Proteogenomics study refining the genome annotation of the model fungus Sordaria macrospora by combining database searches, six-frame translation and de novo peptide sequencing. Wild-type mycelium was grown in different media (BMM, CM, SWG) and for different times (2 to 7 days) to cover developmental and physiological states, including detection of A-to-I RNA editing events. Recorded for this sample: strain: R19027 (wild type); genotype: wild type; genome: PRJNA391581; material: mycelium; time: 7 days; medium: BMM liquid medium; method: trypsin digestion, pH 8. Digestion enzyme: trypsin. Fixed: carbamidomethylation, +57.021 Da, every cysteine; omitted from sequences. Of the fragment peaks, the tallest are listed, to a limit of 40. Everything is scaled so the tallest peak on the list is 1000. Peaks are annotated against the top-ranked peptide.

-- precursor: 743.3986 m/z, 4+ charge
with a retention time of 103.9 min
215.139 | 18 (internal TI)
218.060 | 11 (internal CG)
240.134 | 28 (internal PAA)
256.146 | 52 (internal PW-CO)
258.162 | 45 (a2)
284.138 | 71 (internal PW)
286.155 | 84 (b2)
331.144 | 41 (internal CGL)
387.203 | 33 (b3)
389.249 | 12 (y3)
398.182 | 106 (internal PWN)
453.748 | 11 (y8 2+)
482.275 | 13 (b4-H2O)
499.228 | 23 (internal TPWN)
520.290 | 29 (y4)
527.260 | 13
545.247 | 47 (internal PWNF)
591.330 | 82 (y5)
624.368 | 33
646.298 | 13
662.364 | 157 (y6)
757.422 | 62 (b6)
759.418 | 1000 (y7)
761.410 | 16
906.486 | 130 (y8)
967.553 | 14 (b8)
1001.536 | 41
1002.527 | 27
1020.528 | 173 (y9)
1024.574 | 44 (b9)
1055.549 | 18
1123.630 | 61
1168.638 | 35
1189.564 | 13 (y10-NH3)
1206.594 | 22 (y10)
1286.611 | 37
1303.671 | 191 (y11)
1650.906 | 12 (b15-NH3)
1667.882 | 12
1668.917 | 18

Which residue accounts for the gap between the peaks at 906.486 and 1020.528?
The distance between the peaks is 114.042, which fits the residue mass of asparagine (N), 114.043.

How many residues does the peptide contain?
26 residues long.

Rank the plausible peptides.
* VWTIKEPIGVCGLITPWNFPAAMITR: 0.99

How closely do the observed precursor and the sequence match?
Theoretical m/z = 743.3988, thus error = -0.2 ppm.